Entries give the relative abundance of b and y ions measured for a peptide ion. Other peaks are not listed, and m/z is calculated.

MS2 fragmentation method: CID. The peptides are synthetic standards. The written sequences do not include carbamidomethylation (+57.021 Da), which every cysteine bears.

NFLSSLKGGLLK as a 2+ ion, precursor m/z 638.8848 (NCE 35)
260.197, 80 <y2>
262.119, 30 <b2>
373.281, 50 <y3>
408.271, 50 <y8^2+>
424.237, 10 <b8^2+>
430.302, 80 <y4>
451.787, 60 <y9^2+>
487.324, 610 <y5>
509.290, 1000 <b10^2+>
549.267, 20 <b5>
565.832, 180 <b11^2+>
581.863, 360 <y11^2+>
615.419, 10 <y6>
728.503, 10 <y7>
790.446, 340 <b7>
847.467, 40 <b8>
904.489, 40 <b9>
1017.573, 440 <b10>
1130.657, 250 <b11>

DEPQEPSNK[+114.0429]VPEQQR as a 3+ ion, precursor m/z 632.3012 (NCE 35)
245.077, 53 <b2>
329.169, 228 <y5^2+>
342.130, 35 <b3>
431.236, 35 <y3>
470.188, 18 <b4>
560.279, 35 <y4>
570.252, 70 <b9^2+>
599.231, 193 <b5>
600.310, 35 <y9^2+>
619.786, 544 <b10^2+>
648.836, 158 <y10^2+>
657.331, 1000 <y5>
713.358, 35 <y11^2+>
756.400, 18 <y6>
777.387, 18 <y12^2+>
825.913, 895 <y13^2+>
1238.565, 53 <b10>

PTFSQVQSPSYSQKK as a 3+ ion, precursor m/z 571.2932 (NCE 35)
199.108, 40 <b2>
419.227, 200 <y7^2+>
433.208, 20 <b4>
462.743, 90 <y8^2+>
490.298, 30 <y4>
526.772, 40 <y9^2+>
561.267, 170 <b5>
640.336, 40 <y11^2+>
653.362, 40 <y5>
660.335, 80 <b6>
683.852, 220 <y12^2+>
740.394, 50 <y6>
757.386, 1000 <y13^2+>
783.383, 10 <b14^2+>
788.394, 40 <b7>
807.910, 380 <y14^2+>
837.446, 260 <y7>
875.426, 40 <b8>
924.479, 150 <y8>
1052.537, 20 <y9>

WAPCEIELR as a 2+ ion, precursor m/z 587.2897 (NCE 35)
258.124, 80 <b2>
288.203, 40 <y2>
417.246, 30 <y3>
458.731, 1000 <y7^2+>
494.250, 20 <y8^2+>
530.330, 30 <y4>
659.372, 20 <y5>
757.334, 10 <b6>
819.403, 20 <y6>
886.376, 10 <b7>
916.456, 380 <y7>

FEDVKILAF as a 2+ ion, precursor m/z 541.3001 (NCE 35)
166.086, 210 <y1>
237.123, 210 <y2>
277.118, 470 <b2>
350.207, 30 <y3>
392.145, 150 <b3>
403.245, 30 <y7^2+>
423.242, 20 <b7^2+>
458.761, 170 <b8^2+>
463.292, 160 <y4>
467.766, 40 <y8^2+>
491.214, 180 <b4>
591.386, 220 <y5>
619.309, 40 <b5>
690.455, 150 <y6>
732.393, 60 <b6>
805.482, 1000 <y7>
845.477, 350 <b7>
916.514, 510 <b8>
934.524, 40 <y8>

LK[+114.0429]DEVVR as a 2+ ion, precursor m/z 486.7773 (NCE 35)
175.119, 90 <y1>
274.187, 80 <y2>
356.229, 130 <b2>
373.256, 130 <y3>
430.235, 630 <y6^2+>
471.256, 90 <b3>
502.298, 130 <y4>
600.299, 40 <b4>
617.325, 1000 <y5>
699.367, 40 <b5>
798.436, 80 <b6>
859.463, 60 <y6>